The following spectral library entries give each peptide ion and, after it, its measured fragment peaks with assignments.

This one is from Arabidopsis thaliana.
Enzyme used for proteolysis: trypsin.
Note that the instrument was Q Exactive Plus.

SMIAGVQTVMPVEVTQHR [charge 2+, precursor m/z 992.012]
175.118	18	y_1
191.084	7	a_2
219.079	23	b_2
246.156	12	?
329.183	8	internal VQT
332.164	24	b_3
394.207	9	?
428.191	6	?
432.230	6	a_5
442.210	13	b_5-H2O
446.207	8	?
457.245	12	?
460.222	18	b_5
531.293	11	a_6
538.298	9	?
541.280	17	y_4
559.289	17	b_6
584.349	11	?
640.346	9	y_5
687.350	6	b_7
762.390	6	y_13^2
769.399	9	y_6
770.383	10	b_8-H2O
926.535	7	?
965.516	100	y_8
970.914	6	?
983.945	8	?
984.432	13	?
1096.558	82	y_9
1151.567	6	?
1195.628	32	y_10
1197.591	7	b_12-NH3
1296.667	39	y_11
1305.655	9	?
1306.678	8	?
1385.636	6	?
1407.713	16	y_12-NH3
1424.729	45	y_12
1523.806	8	y_13
1580.808	20	y_14
Assignment confidence: 0.99

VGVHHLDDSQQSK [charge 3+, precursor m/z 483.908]
101.071	36	immonium Q
102.055	13	?
110.071	35	immonium H
120.081	11	?
129.066	21	?
129.102	37	a_2
130.086	9	y_1-NH3
147.112	12	y_1
157.097	9	b_2
175.119	14	?
197.128	100	?
215.139	63	?
225.123	13	?
227.067	8	?
234.144	15	y_2
294.156	15	internal GVH
309.669	25	?
333.188	11	?
353.183	12	?
367.183	9	?
384.206	10	?
400.229	9	?
417.706	22	?
462.228	8	?
473.224	13	?
482.227	34	?
517.260	7	?
529.249	14	y_9^2
539.742	69	?
577.295	12	y_5
586.250	9	?
594.765	17	?
595.259	67	?
597.770	16	?
603.771	59	?
675.824	35	y_12^2
692.319	7	y_6
807.348	17	y_7
920.432	18	y_8
1057.487	18	y_9
Assignment confidence: 0.99

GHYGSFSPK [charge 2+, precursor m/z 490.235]
70.066	100	immonium P
72.081	24	?
84.045	16	?
84.081	38	immonium K-NH3
86.097	49	?
88.040	22	?
101.071	16	?
102.055	12	?
110.071	35	immonium H
129.102	62	y_1-H2O
130.086	17	y_1-NH3
131.082	39	?
133.061	33	?
136.076	17	immonium Y
147.113	41	y_1
159.077	20	?
167.093	34	a_2
175.119	15	?
178.061	30	?
185.091	13	internal SP
195.088	95	b_2
203.102	16	?
226.155	14	y_2-H2O
229.155	14	?
244.093	18	?
244.165	43	y_2
248.161	15	?
326.207	55	?
331.197	15	y_3
358.150	16	b_3
411.211	58	?
419.995	12	?
472.718	14	?
496.216	24	?
622.317	22	y_6
637.318	21	?
724.363	14	?
735.369	20	?
736.382	12	?
785.383	38	y_7
Assignment confidence: 0.99

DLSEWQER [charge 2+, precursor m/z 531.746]
84.045	3	immonium E-H2O
84.081	7	?
86.097	37	immonium L/I
88.040	5	a_1
97.516	3	?
102.056	3	immonium E
110.072	3	?
120.081	6	?
129.102	10	?
130.065	4	?
130.087	3	?
136.076	7	?
141.102	3	?
147.113	5	?
155.082	3	?
159.092	7	immonium W
175.071	4	?
175.119	14	y_1
183.113	4	?
189.087	6	internal SE-CO
199.071	3	internal SE-H2O
199.181	5	?
201.123	100	a_2
217.082	6	internal SE
227.176	6	?
229.118	20	b_2
235.143	3	?
254.149	7	?
278.152	5	?
298.142	4	b_3-H2O
304.161	8	y_2
306.165	3	?
316.151	3	b_3
385.193	4	?
432.219	10	y_3
601.269	3	y_4-NH3
618.299	28	y_4
747.339	12	y_5
816.348	3	?
834.374	56	y_6
Assignment confidence: 0.99